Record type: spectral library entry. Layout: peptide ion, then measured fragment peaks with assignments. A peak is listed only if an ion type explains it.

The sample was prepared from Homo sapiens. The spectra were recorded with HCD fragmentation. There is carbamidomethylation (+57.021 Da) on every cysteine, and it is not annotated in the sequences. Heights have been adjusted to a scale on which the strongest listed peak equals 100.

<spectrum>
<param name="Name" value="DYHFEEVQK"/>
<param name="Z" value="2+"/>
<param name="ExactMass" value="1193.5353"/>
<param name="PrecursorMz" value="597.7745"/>
<ions>
<pt m_z="110.072" intensity="51.0" ion="imm. H"/>
<pt m_z="120.081" intensity="42.9" ion="imm. F"/>
<pt m_z="129.102" intensity="51.7" ion="y1-H2O"/>
<pt m_z="130.086" intensity="25.5" ion="y1-NH3"/>
<pt m_z="136.076" intensity="22.0" ion="imm. Y"/>
<pt m_z="147.113" intensity="42.3" ion="y1"/>
<pt m_z="200.139" intensity="6.8" ion="internal VQ-CO"/>
<pt m_z="228.134" intensity="5.5" ion="internal VQ"/>
<pt m_z="251.102" intensity="33.6" ion="a2"/>
<pt m_z="257.160" intensity="16.7" ion="y2-H2O"/>
<pt m_z="258.144" intensity="24.0" ion="y2-NH3"/>
<pt m_z="275.171" intensity="8.5" ion="y2"/>
<pt m_z="277.118" intensity="3.8" ion="internal FE"/>
<pt m_z="285.134" intensity="8.7" ion="internal HF"/>
<pt m_z="301.130" intensity="6.4" ion="internal YH"/>
<pt m_z="374.238" intensity="8.2" ion="y3"/>
<pt m_z="398.147" intensity="22.8" ion="b3-H2O"/>
<pt m_z="416.156" intensity="56.4" ion="b3"/>
<pt m_z="450.216" intensity="17.8" ion="y7-NH3^2"/>
<pt m_z="458.729" intensity="100.0" ion="y7^2"/>
<pt m_z="503.281" intensity="9.5" ion="y4"/>
<pt m_z="540.260" intensity="17.7" ion="y8^2"/>
<pt m_z="543.221" intensity="5.1" ion="internal HFEE"/>
<pt m_z="563.225" intensity="7.7" ion="b4"/>
<pt m_z="589.263" intensity="16.7" ion="prec-NH3^2"/>
<pt m_z="632.327" intensity="23.8" ion="y5"/>
<pt m_z="692.266" intensity="8.8" ion="b5"/>
<pt m_z="762.366" intensity="6.7" ion="y6-NH3"/>
<pt m_z="779.390" intensity="60.5" ion="y6"/>
<pt m_z="821.307" intensity="41.3" ion="b6"/>
<pt m_z="916.454" intensity="27.0" ion="y7"/>
<pt m_z="920.376" intensity="25.2" ion="b7"/>
</ions>
</spectrum>
ID confidence: high, 99%

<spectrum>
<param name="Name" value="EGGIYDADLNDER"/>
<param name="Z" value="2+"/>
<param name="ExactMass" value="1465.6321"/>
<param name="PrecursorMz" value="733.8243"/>
<ions>
<pt m_z="102.055" intensity="3.6" ion="a1"/>
<pt m_z="136.076" intensity="30.3" ion="imm. Y"/>
<pt m_z="143.118" intensity="28.1" ion="internal GI-CO"/>
<pt m_z="159.076" intensity="2.7" ion="a2"/>
<pt m_z="169.061" intensity="14.7" ion="b2-H2O"/>
<pt m_z="171.113" intensity="3.7" ion="internal GI"/>
<pt m_z="175.119" intensity="13.9" ion="y1"/>
<pt m_z="187.071" intensity="5.0" ion="b2"/>
<pt m_z="200.140" intensity="9.8" ion="internal LN-CO"/>
<pt m_z="216.098" intensity="22.4" ion="a3"/>
<pt m_z="226.082" intensity="7.1" ion="b3-H2O"/>
<pt m_z="228.134" intensity="5.3" ion="internal LN"/>
<pt m_z="244.093" intensity="44.3" ion="b3"/>
<pt m_z="251.103" intensity="2.5" ion="internal YD-CO"/>
<pt m_z="279.098" intensity="7.4" ion="internal YD"/>
<pt m_z="304.162" intensity="35.1" ion="y2"/>
<pt m_z="329.182" intensity="31.9" ion="a4"/>
<pt m_z="339.166" intensity="18.5" ion="b4-H2O"/>
<pt m_z="350.134" intensity="2.4" ion="internal YDA"/>
<pt m_z="357.177" intensity="9.8" ion="b4"/>
<pt m_z="419.189" intensity="4.8" ion="y3"/>
<pt m_z="465.162" intensity="3.7" ion="internal YDAD"/>
<pt m_z="502.230" intensity="3.2" ion="b5-H2O"/>
<pt m_z="516.207" intensity="2.3" ion="y4-NH3"/>
<pt m_z="533.232" intensity="11.7" ion="y4"/>
<pt m_z="555.739" intensity="2.0" ion="y9^2"/>
<pt m_z="617.257" intensity="3.3" ion="b6-H2O"/>
<pt m_z="646.316" intensity="28.7" ion="y5"/>
<pt m_z="744.315" intensity="2.0" ion="y6-NH3"/>
<pt m_z="761.343" intensity="26.4" ion="y6"/>
<pt m_z="832.380" intensity="44.0" ion="y7"/>
<pt m_z="929.396" intensity="2.9" ion="y8-H2O"/>
<pt m_z="930.387" intensity="2.9" ion="y8-NH3"/>
<pt m_z="947.407" intensity="71.5" ion="y8"/>
<pt m_z="1092.457" intensity="3.4" ion="y9-H2O"/>
<pt m_z="1093.448" intensity="4.1" ion="y9-NH3"/>
<pt m_z="1110.470" intensity="100.0" ion="y9"/>
<pt m_z="1223.552" intensity="3.2" ion="y10"/>
<pt m_z="1280.583" intensity="2.8" ion="y11"/>
</ions>
</spectrum>
ID confidence: high, 99%

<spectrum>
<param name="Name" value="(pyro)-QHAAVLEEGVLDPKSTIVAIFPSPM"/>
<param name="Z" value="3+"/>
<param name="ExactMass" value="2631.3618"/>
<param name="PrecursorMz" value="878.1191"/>
<ions>
<pt m_z="120.081" intensity="5.0" ion="imm. F"/>
<pt m_z="157.098" intensity="2.8" ion="internal GV"/>
<pt m_z="167.082" intensity="2.0" ion="internal PS-H2O"/>
<pt m_z="185.093" intensity="6.4" ion="internal PS"/>
<pt m_z="217.135" intensity="1.6" ion="internal FP-CO"/>
<pt m_z="233.165" intensity="1.6" ion="internal IF-CO"/>
<pt m_z="245.129" intensity="2.4" ion="internal FP"/>
<pt m_z="247.112" intensity="100.0" ion="y2"/>
<pt m_z="249.102" intensity="3.5" ion="b2"/>
<pt m_z="261.160" intensity="1.6" ion="internal IF"/>
<pt m_z="284.198" intensity="3.7" ion="internal AVL"/>
<pt m_z="320.136" intensity="5.2" ion="b3"/>
<pt m_z="332.161" intensity="4.9" ion="internal FPS"/>
<pt m_z="332.197" intensity="1.4" ion="internal AIF"/>
<pt m_z="334.143" intensity="6.3" ion="y3"/>
<pt m_z="363.179" intensity="1.6" ion="a4"/>
<pt m_z="391.173" intensity="14.3" ion="b4"/>
<pt m_z="413.188" intensity="6.4" ion="y4-H2O"/>
<pt m_z="431.197" intensity="34.0" ion="y4"/>
<pt m_z="462.248" intensity="5.7" ion="a5"/>
<pt m_z="490.242" intensity="21.9" ion="b5"/>
<pt m_z="578.267" intensity="16.7" ion="y5"/>
<pt m_z="603.327" intensity="10.5" ion="b6"/>
<pt m_z="732.367" intensity="12.0" ion="b7"/>
<pt m_z="861.416" intensity="12.3" ion="b8"/>
<pt m_z="918.434" intensity="15.8" ion="b9"/>
<pt m_z="989.507" intensity="5.0" ion="a10"/>
<pt m_z="1017.503" intensity="23.9" ion="b10"/>
<pt m_z="1130.587" intensity="18.9" ion="b11"/>
<pt m_z="1227.612" intensity="1.7" ion="b12-H2O"/>
</ions>
</spectrum>
ID confidence: fairly high, 90%